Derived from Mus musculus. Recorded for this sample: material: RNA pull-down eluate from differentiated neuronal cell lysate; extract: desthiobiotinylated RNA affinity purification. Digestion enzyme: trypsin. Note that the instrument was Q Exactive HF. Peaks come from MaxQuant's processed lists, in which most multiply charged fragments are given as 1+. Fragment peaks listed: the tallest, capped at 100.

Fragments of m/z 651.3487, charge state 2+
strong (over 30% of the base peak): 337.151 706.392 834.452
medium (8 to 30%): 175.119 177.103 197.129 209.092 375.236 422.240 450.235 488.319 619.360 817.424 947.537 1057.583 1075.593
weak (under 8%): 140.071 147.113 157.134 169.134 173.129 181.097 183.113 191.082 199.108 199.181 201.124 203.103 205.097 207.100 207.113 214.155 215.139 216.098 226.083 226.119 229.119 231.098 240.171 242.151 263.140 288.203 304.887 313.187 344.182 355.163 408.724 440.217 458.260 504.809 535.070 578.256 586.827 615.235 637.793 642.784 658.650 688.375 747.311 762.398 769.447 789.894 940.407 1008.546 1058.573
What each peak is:
ion	m/z
y1	175.12
y2	288.20
y3	375.24
y4	488.32
y5	619.36
y6	706.39
y7	834.45
y8	947.54
y9	1075.59
y10++	586.83
b3	355.16
y6-H2O	688.38
y7-NH3	817.42
y7-H2O++	408.72
y9-H2O	1057.58
y9-NH3	1058.57
b2-H2O	209.09
b3-H2O	337.15
b4-H2O	450.24
a2	199.11
int(LS-CO)	173.13
int(LS-H2O)	183.11
int(LS)	201.12
int(QL-CO)	214.16
int(QS)	216.10
int(PQ)	226.12
int(QL)	242.15
Candidate: EPQLQSMLSLR
ID confidence: 0.99
Calculated mass: 1300.6809 Da | Bonds covered: 10 of 10 | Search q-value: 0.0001 | Taxon: Mus musculus | Residues the ladder does not order: none